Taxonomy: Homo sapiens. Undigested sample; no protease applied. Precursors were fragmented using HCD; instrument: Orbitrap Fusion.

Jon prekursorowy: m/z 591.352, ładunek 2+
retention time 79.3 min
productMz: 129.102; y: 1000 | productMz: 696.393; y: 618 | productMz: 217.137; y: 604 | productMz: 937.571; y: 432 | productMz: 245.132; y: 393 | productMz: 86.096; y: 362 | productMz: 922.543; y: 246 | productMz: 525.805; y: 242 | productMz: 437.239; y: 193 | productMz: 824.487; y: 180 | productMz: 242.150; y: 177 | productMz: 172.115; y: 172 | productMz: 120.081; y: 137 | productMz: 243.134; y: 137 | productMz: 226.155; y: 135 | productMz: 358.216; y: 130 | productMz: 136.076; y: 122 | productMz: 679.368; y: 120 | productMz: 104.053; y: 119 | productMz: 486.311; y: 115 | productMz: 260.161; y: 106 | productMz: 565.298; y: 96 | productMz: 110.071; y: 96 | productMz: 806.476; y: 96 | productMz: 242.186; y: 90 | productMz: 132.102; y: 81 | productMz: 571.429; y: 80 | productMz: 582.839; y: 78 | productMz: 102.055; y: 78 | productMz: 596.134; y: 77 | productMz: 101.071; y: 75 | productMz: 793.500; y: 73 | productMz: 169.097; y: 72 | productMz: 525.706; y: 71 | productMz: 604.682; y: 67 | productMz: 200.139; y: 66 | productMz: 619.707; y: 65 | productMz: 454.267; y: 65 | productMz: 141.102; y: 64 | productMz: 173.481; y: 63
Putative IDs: {"MLLKPPLEQL": "99%"}
Bonds covered: 6 of 9; Observed mass: 1180.689 Da; Residues the ladder does not order: M1-L2, P5-L7
Assignments: {"86.096": "imm L/I", "101.071": "imm Q", "102.055": "imm E", "104.053": "imm M", "132.102": "y1", "217.137": "a2", "226.155": "internal KP", "242.150": "y2-H2O", "242.186": "internal LK", "243.134": "y2-NH3", "245.132": "b2", "260.161": "y2", "358.216": "b3", "437.239": "internal PPLE", "486.311": "b4", "525.805": "b9(2+)", "565.298": "internal PPLEQ", "582.839": "p-NH3(2+)", "679.368": "y6-NH3", "696.393": "y6", "793.500": "b7", "806.476": "y7-H2O", "824.487": "y7", "922.543": "b8", "937.571": "y8"}